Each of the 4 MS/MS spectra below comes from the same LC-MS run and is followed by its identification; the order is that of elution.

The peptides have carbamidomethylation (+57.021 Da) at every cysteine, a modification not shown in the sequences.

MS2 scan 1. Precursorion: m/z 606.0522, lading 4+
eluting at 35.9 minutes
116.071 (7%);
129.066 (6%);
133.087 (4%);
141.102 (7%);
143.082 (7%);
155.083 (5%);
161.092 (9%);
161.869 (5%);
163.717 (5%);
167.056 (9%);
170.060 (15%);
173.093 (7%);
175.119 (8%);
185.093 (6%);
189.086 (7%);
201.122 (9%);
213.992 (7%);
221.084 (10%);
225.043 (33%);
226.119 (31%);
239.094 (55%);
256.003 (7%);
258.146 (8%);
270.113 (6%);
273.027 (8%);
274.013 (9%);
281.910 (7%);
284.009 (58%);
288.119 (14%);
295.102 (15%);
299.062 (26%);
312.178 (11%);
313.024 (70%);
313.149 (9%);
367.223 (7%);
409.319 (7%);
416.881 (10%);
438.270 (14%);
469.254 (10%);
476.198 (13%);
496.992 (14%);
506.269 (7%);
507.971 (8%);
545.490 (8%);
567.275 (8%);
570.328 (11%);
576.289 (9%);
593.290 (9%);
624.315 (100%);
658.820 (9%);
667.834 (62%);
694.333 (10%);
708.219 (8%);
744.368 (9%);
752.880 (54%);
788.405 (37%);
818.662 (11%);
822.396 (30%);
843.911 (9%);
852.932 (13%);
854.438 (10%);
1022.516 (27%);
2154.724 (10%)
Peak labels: 129.066 -> int. AG | 155.083 -> int. TA-H2O | 161.092 -> a2 | 173.093 -> int. TA | 175.119 -> y1 | 185.093 -> int. SP | 189.086 -> b2 | 201.122 -> int. LS | 226.119 -> int. PQ | 258.146 -> int. GLS | 288.119 -> int. TAD | 312.178 -> y2 | 313.149 -> int. SPQ | 476.198 -> b5 | 567.275 -> y10-NH3++ | 593.290 -> y5 | 624.315 -> y11++ | 658.820 -> y12-H2O++ | 667.834 -> y12++ | 694.333 -> y6 | 744.368 -> y14-NH3++ | 752.880 -> y14++ | 788.405 -> y15++ | 822.396 -> y7 | 843.911 -> y16-H2O++ | 852.932 -> y16++ | 1022.516 -> y9
Peptide matches:
1) STTADIQEAGLSPQSLQTSGHHR [confident]
Molecular formula: C99H161N33O38
Precursor error: +4.8 ppm
Protein: Aurora kinase A- and ninein-interacting protein (AUNIP, Q9H7T9)
Location: 122-144
Protein's organism: Homo sapiens

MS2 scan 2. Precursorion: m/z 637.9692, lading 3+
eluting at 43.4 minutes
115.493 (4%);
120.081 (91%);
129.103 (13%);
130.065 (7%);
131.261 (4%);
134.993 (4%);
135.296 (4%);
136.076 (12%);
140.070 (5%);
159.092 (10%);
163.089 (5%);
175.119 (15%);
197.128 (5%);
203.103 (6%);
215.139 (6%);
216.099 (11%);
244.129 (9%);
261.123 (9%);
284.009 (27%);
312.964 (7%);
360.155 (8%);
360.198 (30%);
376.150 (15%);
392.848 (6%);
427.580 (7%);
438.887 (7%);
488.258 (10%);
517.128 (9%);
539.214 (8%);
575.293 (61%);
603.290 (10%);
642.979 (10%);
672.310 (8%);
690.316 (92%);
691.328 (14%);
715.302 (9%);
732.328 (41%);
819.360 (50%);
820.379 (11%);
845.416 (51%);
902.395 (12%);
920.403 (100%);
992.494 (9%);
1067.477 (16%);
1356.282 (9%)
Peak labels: 120.081 -> imm F | 159.092 -> imm W | 175.119 -> y1 | 216.099 -> int. SQ | 244.129 -> b2 | 360.198 -> y3 | 488.258 -> y4 | 575.293 -> y5 | 672.310 -> y6-H2O | 690.316 -> y6 | 715.302 -> b6-NH3 | 732.328 -> b6 | 819.360 -> y7 | 845.416 -> b7 | 902.395 -> y8-H2O | 920.403 -> y8 | 992.494 -> b8 | 1067.477 -> y9
Peptide matches:
1) KDSWSQLFTEDSQGQR [confident]
Molecular formula: C81H122N24O30
Precursor error: +5.2 ppm
Protein: Aurora kinase A- and ninein-interacting protein (AUNIP, Q9H7T9)
Location: 281-296
Protein's organism: Homo sapiens

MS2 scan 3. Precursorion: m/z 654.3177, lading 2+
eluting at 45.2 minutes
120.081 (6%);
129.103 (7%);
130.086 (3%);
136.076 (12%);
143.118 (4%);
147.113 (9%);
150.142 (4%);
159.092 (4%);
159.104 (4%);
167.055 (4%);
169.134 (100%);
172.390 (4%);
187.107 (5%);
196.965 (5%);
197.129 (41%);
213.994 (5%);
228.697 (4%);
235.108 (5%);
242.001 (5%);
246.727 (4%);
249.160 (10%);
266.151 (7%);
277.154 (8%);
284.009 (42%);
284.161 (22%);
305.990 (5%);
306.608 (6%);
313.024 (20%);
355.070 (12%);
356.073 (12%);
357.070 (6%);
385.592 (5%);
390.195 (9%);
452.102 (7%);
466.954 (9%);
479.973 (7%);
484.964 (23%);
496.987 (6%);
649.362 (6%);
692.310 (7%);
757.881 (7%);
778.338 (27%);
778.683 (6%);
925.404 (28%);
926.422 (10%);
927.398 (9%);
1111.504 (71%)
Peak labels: 120.081 -> imm F | 129.103 -> y1-H2O | 130.086 -> y1-NH3 | 147.113 -> y1 | 159.092 -> imm W | 169.134 -> a2 | 187.107 -> int. VS | 197.129 -> b2 | 235.108 -> int. FS | 266.151 -> b3-H2O | 284.161 -> b3 | 390.195 -> y3 | 778.338 -> y6 | 925.404 -> y7 | 1111.504 -> y9
Peptide matches:
1) PVSVFSWDNEK [confident]
Molecular formula: C60H86N14O19
Precursor error: +1.1 ppm
Protein: Aurora kinase A- and ninein-interacting protein (AUNIP, Q9H7T9)
Location: 268-278
Protein's organism: Homo sapiens

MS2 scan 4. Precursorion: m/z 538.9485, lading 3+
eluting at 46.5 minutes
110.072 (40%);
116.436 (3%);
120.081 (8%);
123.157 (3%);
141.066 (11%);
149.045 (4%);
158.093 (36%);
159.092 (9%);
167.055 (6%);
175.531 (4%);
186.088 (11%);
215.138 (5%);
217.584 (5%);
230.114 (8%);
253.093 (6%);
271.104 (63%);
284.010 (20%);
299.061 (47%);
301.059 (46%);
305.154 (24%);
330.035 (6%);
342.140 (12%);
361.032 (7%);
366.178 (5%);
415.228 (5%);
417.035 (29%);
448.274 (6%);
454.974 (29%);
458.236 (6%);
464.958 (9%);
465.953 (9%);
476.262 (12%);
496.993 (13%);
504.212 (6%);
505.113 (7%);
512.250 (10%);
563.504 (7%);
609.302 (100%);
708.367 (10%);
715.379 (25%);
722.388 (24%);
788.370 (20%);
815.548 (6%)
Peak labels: 110.072 -> imm H | 158.093 -> a2 | 186.088 -> b2 | 230.114 -> int. TQ | 253.093 -> y2-H2O | 271.104 -> y2 | 305.154 -> y6++ | 342.140 -> y3 | 366.178 -> int. LDH | 476.262 -> int. PGLAH | 512.250 -> y5 | 609.302 -> y6 | 715.379 -> y13++ | 722.388 -> y7
Peptide matches:
1) NATQLDHLIPGLAHD [fairly confident]
Molecular formula: C70H111N21O23
Precursor error: +4.6 ppm
Protein: Aurora kinase A- and ninein-interacting protein (AUNIP, Q9H7T9)
Location: 99-113
Protein's organism: Homo sapiens

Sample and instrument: The sample is from Homo sapiens. Ion dissociation was performed by HCD.